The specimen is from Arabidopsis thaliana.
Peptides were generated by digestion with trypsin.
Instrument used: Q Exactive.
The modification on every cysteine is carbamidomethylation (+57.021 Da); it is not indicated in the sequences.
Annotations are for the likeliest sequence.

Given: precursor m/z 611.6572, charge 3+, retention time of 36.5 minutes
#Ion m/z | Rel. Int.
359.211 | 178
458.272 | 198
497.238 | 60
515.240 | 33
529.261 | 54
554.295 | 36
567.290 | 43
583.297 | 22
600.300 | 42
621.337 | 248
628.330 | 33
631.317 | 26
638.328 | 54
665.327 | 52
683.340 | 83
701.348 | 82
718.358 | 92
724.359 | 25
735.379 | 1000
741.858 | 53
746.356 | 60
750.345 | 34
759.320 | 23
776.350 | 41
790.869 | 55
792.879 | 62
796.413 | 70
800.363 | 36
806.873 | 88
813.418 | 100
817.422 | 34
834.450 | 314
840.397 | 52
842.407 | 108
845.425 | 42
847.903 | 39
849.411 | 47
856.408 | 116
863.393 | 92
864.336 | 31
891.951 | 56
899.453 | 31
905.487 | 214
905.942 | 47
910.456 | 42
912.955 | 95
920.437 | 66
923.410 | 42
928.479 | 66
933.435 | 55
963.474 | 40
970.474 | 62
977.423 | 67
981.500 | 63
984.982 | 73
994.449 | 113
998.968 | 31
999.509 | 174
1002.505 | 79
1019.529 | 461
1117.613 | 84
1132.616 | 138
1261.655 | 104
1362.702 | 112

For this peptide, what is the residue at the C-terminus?
Arginine, symbol R.

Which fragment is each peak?
- 458.272: y4
- 621.337: y5
- 735.379: y6
- 834.450: y7
- 905.487: y8
- 1019.529: y9
- 1132.616: y10
- 1261.655: y11
- 1362.702: y12
- 701.348: b8
- 928.479: b10
- 999.509: b11
- 718.358: y6-NH3
- 817.422: y7-NH3
- 1002.505: y9-NH3
- 554.295: b7-H2O
- 683.340: b8-H2O
- 796.413: b9-H2O
- 910.456: b10-H2O
- 981.500: b11-H2O

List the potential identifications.
1. SVGGVATEINAVNYVSPR (high)

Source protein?
Photosystem II CP43 reaction center protein (psbC, P56778), residues 406 to 423.

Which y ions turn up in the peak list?
y4, y5, y6, y7, y8, y9, y10, y11 and y12.